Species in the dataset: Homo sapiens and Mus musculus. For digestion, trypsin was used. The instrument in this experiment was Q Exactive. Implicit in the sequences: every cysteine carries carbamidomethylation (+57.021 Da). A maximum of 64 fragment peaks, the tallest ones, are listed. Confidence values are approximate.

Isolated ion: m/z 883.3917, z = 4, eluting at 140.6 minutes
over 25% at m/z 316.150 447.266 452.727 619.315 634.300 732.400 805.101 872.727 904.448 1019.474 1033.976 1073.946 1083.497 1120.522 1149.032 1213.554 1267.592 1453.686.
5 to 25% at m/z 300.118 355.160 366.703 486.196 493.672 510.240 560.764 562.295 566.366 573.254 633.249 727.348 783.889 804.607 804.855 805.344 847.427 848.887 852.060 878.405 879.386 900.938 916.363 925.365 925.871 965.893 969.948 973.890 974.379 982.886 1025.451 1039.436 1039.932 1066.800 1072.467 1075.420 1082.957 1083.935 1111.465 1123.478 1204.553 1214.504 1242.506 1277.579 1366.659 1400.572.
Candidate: SLDPSDAFNGVDCNSLSFLSVFTDGDLGDSGKR, carrying a potassium ion in place of a proton (+37.956 Da) at an undetermined site
Match probability: 40%
Other contenders: none close
Peak identities: 1120.522 y11 | 619.315 y6 | 904.448 y9 | 1019.474 y10 | 1267.592 y12 | 732.400 y7 | 447.266 y4 | 316.150 b3 | 634.300 y12++ | 452.727 y9++ | 1453.686 y14 | 805.101 y30++++ 2nd isotope | 847.427 y8 | 560.764 y11++ | 366.703 y7++ | 804.855 y30++++ isotope | 300.118 int DPS | 1072.467 y30+++ | 562.295 y5 | 1366.659 y13 | 510.240 y10++ | 727.348 y14++ | 900.938 y17++ | 805.344 y30++++ 3rd isotope | 783.889 y15++ | 804.607 y30++++